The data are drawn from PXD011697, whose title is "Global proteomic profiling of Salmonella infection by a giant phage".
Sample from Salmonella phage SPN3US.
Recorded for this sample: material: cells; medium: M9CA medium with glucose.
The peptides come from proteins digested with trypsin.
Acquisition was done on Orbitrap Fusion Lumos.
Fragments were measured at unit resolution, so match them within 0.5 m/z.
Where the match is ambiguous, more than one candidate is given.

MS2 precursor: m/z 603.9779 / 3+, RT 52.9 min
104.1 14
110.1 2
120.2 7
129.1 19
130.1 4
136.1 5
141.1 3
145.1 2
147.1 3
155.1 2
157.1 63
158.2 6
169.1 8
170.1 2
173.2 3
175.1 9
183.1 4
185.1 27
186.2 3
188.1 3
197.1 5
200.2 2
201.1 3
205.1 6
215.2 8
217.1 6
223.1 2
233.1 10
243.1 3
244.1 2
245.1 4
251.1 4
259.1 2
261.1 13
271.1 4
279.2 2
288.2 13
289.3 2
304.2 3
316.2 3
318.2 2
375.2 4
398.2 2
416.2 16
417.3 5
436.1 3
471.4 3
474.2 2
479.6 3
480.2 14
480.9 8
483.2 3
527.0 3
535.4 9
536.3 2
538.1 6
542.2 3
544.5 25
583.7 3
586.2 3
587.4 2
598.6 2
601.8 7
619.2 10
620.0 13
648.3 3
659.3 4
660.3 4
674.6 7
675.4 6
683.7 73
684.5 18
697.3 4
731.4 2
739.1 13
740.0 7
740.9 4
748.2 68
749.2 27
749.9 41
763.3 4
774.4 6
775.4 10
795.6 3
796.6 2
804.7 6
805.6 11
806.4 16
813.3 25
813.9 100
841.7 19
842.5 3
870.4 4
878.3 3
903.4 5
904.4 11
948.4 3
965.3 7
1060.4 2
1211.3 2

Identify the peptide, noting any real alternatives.
ALMEYDESLRGELRK
Confidence: confident
Alternatives: nothing close

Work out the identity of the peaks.
104.1 → imm. M
129.1 → y1-H2O+
136.1 → imm. Y
147.1 → y1+
157.1 → a2+
185.1 → b2+
288.2 → a3+
316.2 → b3+
416.2 → y3+
417.3 → y3+ isotope
480.2 → y8++
535.4 → y9-H2O++
544.5 → y9++
683.7 → y11++
739.1 → y12-H2O++
748.2 → y12++
813.3 → y13++

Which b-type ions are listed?
b2 and b3.

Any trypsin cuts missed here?
Uncut after R10 and R14; total 2.